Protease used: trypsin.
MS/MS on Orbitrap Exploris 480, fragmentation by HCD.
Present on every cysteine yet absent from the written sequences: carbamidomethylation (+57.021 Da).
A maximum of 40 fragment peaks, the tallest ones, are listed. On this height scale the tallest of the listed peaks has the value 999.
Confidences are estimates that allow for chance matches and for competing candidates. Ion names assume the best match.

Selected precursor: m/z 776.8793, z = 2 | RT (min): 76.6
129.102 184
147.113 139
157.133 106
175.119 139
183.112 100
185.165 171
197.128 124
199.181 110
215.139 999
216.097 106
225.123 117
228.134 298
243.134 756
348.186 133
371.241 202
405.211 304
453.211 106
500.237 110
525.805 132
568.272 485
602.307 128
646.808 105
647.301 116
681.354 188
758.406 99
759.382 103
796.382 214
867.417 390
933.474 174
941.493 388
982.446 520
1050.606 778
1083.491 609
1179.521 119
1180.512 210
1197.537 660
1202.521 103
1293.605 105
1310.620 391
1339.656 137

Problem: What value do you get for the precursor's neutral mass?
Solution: 1551.744 Da, calculated as (m/z − 1.00728) × 2.

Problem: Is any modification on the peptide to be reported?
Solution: No.

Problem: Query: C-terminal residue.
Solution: The residue is lysine (K).

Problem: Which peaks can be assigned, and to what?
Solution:
* 147.113 = y1 +K
* 348.186 = y4 +GSG
* 405.211 = y5 +G
* 568.272 = y6 +Y
* 681.354 = y7 +I
* 796.382 = y8 +D
* 867.417 = y9 +A
* 982.446 = y10 +D
* 1083.491 = y11 +T
* 1197.537 = y12 +N
* 1310.620 = y13 +L
* 243.134 = b2 +EI
* 129.102 = y1-H2O
* 1179.521 = y12-H2O
* 1180.512 = y12-NH3
* 1293.605 = y13-NH3
* 646.808 = y13-H2O^2
* 647.301 = y13-NH3^2
* 225.123 = b2-H2O
* 215.139 = a2
* 216.097 = int NT
* 228.134 = int LN

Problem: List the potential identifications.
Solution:
- EILNTDADIYGGSGK (confidence 0.99)

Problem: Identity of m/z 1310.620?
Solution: The ion y13 gives the peak at m/z 1310.620; it corresponds to the last 13 residues (LNTDADIYGGSGK), charge 1+.